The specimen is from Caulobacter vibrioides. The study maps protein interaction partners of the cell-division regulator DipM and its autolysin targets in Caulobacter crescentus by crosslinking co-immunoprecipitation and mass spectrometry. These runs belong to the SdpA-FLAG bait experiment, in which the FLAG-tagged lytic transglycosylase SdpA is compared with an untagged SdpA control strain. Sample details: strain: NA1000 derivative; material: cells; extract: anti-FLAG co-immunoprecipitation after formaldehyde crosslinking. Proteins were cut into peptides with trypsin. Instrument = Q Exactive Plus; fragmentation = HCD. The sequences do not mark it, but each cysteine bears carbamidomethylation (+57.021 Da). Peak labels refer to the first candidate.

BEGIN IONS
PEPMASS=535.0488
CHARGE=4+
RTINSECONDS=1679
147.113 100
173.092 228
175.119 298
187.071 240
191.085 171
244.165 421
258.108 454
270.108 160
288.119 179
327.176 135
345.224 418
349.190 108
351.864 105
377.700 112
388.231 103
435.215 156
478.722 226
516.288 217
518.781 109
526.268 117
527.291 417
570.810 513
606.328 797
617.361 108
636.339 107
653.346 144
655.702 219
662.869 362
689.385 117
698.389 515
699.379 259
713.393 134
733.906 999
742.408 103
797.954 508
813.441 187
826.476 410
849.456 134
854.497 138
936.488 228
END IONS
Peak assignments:
175.119 y1+
345.224 y3+
699.379 y7+
527.291 y10++
351.864 y10+++
570.810 y11++
606.328 y12++
662.869 y13++
698.389 y14++
733.906 y15++
797.954 y16++
854.497 y17++
617.361 y19+++
655.702 y20+++
689.385 y21+++
173.092 b2+
288.119 b3+
742.408 b8+
813.441 b9+
518.781 y10-NH3++
270.108 b3-H2O+
187.071 internal-DA
258.108 internal-DAA
Interpretation: ATDAALKAAIASPTRPAADVAR, 99%
Mods: none
Intensity explained: 71%
Bond coverage: 14 of 21
Organism: Caulobacter vibrioides
Neutral mass: 2136.166 Da
Termini: one end was not made by the enzyme